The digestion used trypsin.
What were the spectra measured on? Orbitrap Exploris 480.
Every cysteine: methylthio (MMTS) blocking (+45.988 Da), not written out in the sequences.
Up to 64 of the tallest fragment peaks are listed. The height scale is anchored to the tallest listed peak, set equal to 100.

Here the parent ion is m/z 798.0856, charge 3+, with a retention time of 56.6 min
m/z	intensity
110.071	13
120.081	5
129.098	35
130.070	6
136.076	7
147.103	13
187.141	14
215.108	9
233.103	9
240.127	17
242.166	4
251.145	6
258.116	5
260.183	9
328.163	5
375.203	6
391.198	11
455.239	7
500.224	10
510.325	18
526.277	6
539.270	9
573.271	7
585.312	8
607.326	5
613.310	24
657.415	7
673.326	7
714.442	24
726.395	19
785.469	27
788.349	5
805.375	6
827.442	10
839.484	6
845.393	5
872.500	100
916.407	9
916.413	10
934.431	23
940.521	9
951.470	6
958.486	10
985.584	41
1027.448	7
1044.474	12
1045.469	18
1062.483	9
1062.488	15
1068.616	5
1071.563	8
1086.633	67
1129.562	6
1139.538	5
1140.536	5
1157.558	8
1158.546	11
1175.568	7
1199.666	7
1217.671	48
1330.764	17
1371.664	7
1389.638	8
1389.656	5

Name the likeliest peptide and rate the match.
1. QKTTMTNEQLMTISAGFHLLK - 99%

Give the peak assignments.
y8 = 872.500; y10 = 1086.633; y11 = 1217.671; y9 = 985.584; y7 = 785.469; b8 = 934.431; b9-NH3 = 1045.469; y12 = 1330.764; b9 = 1062.488; immonium H = 110.071; b9-H2O = 1044.474; b10-NH3 = 1158.546; b8-H2O = 916.413; y17-H2O 2+ = 958.486; b10-H2O = 1157.558; b10 = 1175.568; b5-NH3 = 573.271; int(GFHL) = 455.239; y5 = 657.415; y11-H2O = 1199.666; b12-H2O = 1389.656; y10-H2O = 1068.616; b2-H2O 2+ = 120.081

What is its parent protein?
Serum albumin 2 (EOD39_11471, A0A662YVA5, Acipenser ruthenus), residues 599 to 619.

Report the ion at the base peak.
The m/z 872.500 peak is y8, meaning the last 8 residues (SAGFHLLK), charge 1+.

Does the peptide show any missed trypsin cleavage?
The peptide has 1, after K2.

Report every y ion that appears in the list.
y5, y7, y8, y9, y10, y11 and y12.